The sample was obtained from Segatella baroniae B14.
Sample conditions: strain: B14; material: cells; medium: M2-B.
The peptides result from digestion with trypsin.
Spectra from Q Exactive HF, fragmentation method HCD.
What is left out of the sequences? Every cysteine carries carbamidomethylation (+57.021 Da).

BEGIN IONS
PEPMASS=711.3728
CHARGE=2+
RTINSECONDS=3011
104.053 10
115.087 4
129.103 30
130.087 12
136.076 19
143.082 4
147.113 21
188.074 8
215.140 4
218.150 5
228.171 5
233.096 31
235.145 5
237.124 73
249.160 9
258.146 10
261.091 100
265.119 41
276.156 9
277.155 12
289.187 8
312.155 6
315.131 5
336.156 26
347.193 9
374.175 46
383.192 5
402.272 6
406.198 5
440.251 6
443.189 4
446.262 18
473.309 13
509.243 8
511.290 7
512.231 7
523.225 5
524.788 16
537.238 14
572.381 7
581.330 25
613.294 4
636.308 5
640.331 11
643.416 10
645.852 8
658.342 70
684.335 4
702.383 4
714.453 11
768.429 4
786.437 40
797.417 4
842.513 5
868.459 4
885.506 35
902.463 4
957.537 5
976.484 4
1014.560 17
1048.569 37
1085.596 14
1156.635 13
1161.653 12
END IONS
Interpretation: MEIYVKPDVAEK (99%)
Mods: none
Formula: C64H104N14O20S
Backbone bonds with an ion: 10 of 11
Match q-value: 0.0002
Protein: Phosphoribosylformylglycinamidine cyclo-ligase (purM, D8DWU8)
Measured neutral mass: 1420.731 Da
Matched peaks: 104.053 [M immonium], 129.103 [y1-H2O], 130.087 [y1-NH3], 136.076 [Y immonium], 147.113 [y1], 228.171 [internal VK], 233.096 [a2], 249.160 [internal IY-CO], 258.146 [y2-H2O], 261.091 [b2], 276.156 [y2], 277.155 [internal IY], 312.155 [internal PDV], 347.193 [y3], 374.175 [b3], 383.192 [internal PDVA], 406.198 [internal EIY], 440.251 [internal VKPD], 446.262 [y4], 509.243 [a4], 524.788 [y9^2+], 537.238 [b4], 581.330 [y10^2+], 636.308 [b5], 640.331 [y6-H2O], 645.852 [y11^2+], 658.342 [y6], 768.429 [y7-H2O], 786.437 [y7], 885.506 [y8], 976.484 [b8], 1048.569 [y9], 1161.653 [y10]